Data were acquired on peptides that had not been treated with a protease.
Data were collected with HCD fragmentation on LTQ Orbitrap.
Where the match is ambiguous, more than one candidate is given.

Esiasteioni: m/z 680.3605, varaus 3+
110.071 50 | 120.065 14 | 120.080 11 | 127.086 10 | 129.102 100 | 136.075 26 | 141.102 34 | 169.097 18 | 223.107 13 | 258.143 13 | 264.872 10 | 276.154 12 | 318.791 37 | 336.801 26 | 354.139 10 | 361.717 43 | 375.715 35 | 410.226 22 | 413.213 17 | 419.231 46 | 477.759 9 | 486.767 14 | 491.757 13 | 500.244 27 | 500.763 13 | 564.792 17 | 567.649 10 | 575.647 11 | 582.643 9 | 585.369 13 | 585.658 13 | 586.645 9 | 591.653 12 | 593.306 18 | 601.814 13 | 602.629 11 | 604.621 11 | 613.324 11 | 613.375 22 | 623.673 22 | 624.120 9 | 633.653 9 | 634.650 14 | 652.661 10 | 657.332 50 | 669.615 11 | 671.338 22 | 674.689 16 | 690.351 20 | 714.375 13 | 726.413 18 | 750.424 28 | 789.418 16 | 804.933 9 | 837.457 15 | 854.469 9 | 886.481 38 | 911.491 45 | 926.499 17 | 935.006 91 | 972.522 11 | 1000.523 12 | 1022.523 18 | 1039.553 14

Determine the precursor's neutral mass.
By the relation M = (m/z − 1.00728) × 3, M is 2038.060 Da.

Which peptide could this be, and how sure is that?
LERTIHSYQGQIISHEK
Match probability: 99%

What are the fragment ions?
- 110.071: immonium H
- 129.102: y1-H2O
- 136.075: immonium Y
- 258.143: y2-H2O
- 276.154: y2
- 354.139: int SHE
- 375.715: b6++
- 410.226: b7-H2O++
- 413.213: y3
- 419.231: b7++
- 491.757: b8-H2O++
- 500.244: y4
- 500.763: b8++
- 564.792: b9++
- 593.306: b10++
- 601.814: y10++
- 613.324: y5
- 657.332: b11++
- 674.689: precursor-NH3+++
- 726.413: y6
- 750.424: b6
- 804.933: b14-H2O++
- 837.457: b7
- 854.469: y7
- 911.491: y8
- 972.522: a8
- 1000.523: b8
- 1022.523: y9-NH3
- 1039.553: y9

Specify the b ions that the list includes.
b6, b7, b8, b9, b10 and b11.

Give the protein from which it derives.
Melanoma inhibitory activity protein 2 (MIA2, Q96PC5), residues 1050 to 1066.

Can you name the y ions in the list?
y2, y3, y4, y5, y6, y7, y8, y9 and y10.